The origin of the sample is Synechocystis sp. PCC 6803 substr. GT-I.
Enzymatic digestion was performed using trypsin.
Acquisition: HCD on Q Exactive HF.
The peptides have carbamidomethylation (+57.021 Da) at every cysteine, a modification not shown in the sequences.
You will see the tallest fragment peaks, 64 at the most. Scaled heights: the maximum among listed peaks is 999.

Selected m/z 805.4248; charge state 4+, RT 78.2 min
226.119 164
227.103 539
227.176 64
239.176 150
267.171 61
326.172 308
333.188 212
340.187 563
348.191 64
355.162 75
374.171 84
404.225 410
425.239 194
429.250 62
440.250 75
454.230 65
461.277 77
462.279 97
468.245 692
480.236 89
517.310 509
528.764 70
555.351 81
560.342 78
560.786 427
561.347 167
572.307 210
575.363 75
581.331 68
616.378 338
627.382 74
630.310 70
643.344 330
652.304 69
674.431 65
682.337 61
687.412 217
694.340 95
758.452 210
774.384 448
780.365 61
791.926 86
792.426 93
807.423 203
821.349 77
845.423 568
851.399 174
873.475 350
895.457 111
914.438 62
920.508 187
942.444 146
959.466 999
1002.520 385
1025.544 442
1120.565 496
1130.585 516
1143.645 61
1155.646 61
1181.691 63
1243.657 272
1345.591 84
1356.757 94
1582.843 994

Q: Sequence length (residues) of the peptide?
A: Its length is 30 residues.

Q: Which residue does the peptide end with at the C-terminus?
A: Residue: arginine (R).

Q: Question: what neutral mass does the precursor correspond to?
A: The calculation (m/z − 1.00728) × 4 returns 3217.670 Da.

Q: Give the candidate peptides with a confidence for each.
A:
1) DPIVFAMANPIPEIQPELIQEDAAVIATGR | 99%

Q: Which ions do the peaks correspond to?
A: [(333.188, "y3+"), (404.225, "y4+"), (517.310, "y5+"), (616.378, "y6+"), (687.412, "y7+"), (758.452, "y8+"), (873.475, "y9+"), (1002.520, "y10+"), (1130.585, "y11+"), (1243.657, "y12+"), (1356.757, "y13+"), (1582.843, "y15+"), (791.926, "y15++"), (1025.544, "y19++"), (326.172, "b3+"), (425.239, "b4+"), (572.307, "b5+"), (643.344, "b6+"), (774.384, "b7+"), (845.423, "b8+"), (959.466, "b9+"), (942.444, "b9-NH3+"), (226.119, "int QP"), (227.103, "int PE"), (227.176, "int LI"), (340.187, "int IPE"), (355.162, "int QPE"), (468.245, "int PEIQ"), (581.331, "int PELIQ"), (694.340, "int PEIQPE"), (792.426, "y15++ M+1")]